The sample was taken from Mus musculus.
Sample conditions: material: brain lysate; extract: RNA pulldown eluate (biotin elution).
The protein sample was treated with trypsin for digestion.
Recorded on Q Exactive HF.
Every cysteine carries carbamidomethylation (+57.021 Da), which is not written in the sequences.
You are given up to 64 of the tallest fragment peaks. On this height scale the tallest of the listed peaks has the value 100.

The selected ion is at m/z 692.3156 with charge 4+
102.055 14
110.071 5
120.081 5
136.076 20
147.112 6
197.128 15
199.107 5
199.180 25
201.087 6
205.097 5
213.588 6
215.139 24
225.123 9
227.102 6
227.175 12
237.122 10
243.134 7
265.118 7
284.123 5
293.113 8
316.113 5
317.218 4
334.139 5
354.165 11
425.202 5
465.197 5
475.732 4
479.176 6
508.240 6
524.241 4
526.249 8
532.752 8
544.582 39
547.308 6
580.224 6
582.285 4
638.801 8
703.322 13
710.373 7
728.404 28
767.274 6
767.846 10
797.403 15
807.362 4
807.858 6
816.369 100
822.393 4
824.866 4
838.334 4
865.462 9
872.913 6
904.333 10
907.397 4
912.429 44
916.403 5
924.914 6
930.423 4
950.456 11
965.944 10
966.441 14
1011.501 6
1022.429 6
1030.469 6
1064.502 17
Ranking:
1. EIEATYEADIPEEGCGHHPLQQSR | 90%
Modifications: only the fixed ones
Precursor error: -0.7 ppm
Explained intensity: 62%
Bond coverage: 11 of 23
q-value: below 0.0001
Source protein: DIS3-like exonuclease 2 (Dis3l2, Q8CI75)
Organism: Mus musculus
Observed mass: 2765.233 Da
Annotation:
m/z 102.055: a(1)+
m/z 110.071: Imm-H
m/z 136.076: Imm-Y
m/z 199.107: int PE-CO
m/z 201.087: int EA
m/z 215.139: a(2)+
m/z 225.123: b(2)-H2O+
m/z 227.102: int PE
m/z 237.122: int TY-CO
m/z 243.134: b(2)+
m/z 265.118: int TY
m/z 293.113: int YE
m/z 316.113: int EAD
m/z 354.165: b(3)-H2O+
m/z 425.202: b(4)-H2O+
m/z 465.197: int EATY
m/z 479.176: int YEAD
m/z 526.249: b(5)-H2O+
m/z 544.582: y(14)+++
m/z 638.801: y(11)++
m/z 703.322: y(12)++
m/z 728.404: y(6)+
m/z 767.846: y(13)++
m/z 807.362: y(14)-H2O++
m/z 807.858: y(14)-NH3++
m/z 816.369: y(14)++
m/z 865.462: y(7)+
m/z 872.913: y(15)++
m/z 907.397: b(8)+
m/z 930.423: y(16)++
m/z 965.944: y(17)++
m/z 966.441: y(17)++ 13C
m/z 1022.429: b(9)+
m/z 1030.469: y(18)++
Likely interfering peptide: LLEAHEEQNVDSYTEAVK (3+), giving y(1)+ 147.112, b(2)+ 227.175, y(3)+ 317.218, y(5)+ 547.308, y(6)+ 710.373, y(7)+ 797.403, b(7)+ 822.393, y(8)+ 912.429, b(8)+ 950.456, y(9)+ 1011.501, b(9)+ 1064.502